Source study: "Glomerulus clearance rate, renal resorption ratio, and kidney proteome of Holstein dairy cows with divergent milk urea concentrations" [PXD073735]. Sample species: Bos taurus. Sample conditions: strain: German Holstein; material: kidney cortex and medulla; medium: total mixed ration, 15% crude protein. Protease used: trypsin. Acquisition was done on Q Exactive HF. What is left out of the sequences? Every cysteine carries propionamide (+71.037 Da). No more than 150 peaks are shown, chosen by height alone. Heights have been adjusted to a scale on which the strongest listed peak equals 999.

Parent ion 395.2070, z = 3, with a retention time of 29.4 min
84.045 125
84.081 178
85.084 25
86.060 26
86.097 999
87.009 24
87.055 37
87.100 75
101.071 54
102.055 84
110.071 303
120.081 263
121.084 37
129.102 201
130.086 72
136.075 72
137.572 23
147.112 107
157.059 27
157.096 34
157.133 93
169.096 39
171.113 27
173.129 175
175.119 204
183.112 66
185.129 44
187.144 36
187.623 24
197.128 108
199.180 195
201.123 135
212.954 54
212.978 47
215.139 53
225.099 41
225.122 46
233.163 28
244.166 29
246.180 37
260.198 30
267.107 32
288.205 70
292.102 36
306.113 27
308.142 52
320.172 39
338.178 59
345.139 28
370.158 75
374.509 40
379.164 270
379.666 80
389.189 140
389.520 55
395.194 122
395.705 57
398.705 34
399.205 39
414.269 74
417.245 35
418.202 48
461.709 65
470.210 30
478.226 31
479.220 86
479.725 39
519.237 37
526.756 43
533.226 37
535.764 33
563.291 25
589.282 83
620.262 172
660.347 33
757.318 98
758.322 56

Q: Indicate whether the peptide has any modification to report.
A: Negative.

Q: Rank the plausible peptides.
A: LLSIHSDQDR
Match probability: 99%

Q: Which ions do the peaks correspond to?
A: imm Q-NH3 (84.045) | imm L/I (86.097) | imm L/I iso1 (87.100) | imm Q (101.071) | imm H (110.071) | LS-CO internal (173.129) | y1 (175.119) | LS-H2O internal (183.112) | a2 (199.180) | LS internal (201.123) | HS internal (225.099) | SIH-H2O internal (320.172) | SIH internal (338.178) | y6-H2O 2+ (370.158) | y6 2+ (379.164) | y6 2+ iso1 (379.666) | y3 (418.202) | y8-H2O 2+ (470.210) | y8 2+ (479.220) | y8 2+ iso1 (479.725) | y9-H2O 2+ (526.756) | y4 (533.226) | y9 2+ (535.764) | y5 (620.262) | y6 (757.318) | y6 iso1 (758.322)